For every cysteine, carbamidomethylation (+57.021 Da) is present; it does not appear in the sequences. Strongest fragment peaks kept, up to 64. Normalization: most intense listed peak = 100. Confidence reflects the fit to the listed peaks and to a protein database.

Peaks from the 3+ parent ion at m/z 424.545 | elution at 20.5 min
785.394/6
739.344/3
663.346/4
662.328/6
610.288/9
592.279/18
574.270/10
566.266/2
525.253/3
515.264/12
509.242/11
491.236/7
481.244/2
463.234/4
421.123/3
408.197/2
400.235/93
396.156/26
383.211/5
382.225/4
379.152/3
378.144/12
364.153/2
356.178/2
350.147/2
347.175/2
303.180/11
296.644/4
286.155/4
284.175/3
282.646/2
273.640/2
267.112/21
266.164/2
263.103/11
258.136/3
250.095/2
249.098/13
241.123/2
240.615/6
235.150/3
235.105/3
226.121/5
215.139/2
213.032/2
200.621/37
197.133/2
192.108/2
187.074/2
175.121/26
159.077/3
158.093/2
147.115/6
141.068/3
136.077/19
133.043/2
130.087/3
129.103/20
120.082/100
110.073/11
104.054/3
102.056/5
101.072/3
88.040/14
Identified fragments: 88.040 imm D | 101.072 imm Q | 102.056 a1 | 110.073 imm H | 120.082 imm F | 158.093 y1-NH3 | 175.121 y1 | 192.108 y3-NH3²⁺ | 200.621 y3²⁺ | 226.121 internal PQ | 249.098 b2-H2O | 258.136 y4²⁺ | 263.103 internal FD | 267.112 b2 | 286.155 y2-NH3 | 296.644 b5-H2O²⁺ | 303.180 y2 | 364.153 internal TFD | 378.144 b3-H2O | 382.225 y3-H2O | 383.211 y3-NH3 | 396.156 b3 | 400.235 y3 | 481.244 a4 | 491.236 b4-H2O | 509.242 b4 | 515.264 y4 | 592.279 b5-H2O | 610.288 b5 | 662.328 y5 | 739.344 b6-H2O
Candidate sequences:
- EHELTFDPQR (confidence 99%)
Modifications: none
Chemical formula: C55H82N16O19
Theoretical neutral mass: 1270.5942 Da
Matched intensity: 78%
Cleavages seen: 8 of 9
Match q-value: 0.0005
Protein match: Hypoxia up-regulated protein 1 (HYOU1, Q9Y4L1)
Residues: 122-131
Observed mass: 1270.613 Da
Residues whose order the peaks leave open: E1-H2

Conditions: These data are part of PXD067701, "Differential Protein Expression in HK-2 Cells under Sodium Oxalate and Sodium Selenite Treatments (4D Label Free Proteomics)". Sample origin: Homo sapiens. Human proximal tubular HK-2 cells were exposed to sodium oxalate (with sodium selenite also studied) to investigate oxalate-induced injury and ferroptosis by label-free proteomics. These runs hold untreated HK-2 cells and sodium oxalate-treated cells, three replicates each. Experimental condition: strain: HK-2; material: cells. Enzyme: trypsin. Spectra were acquired by HCD fragmentation; the instrument was Q Exactive.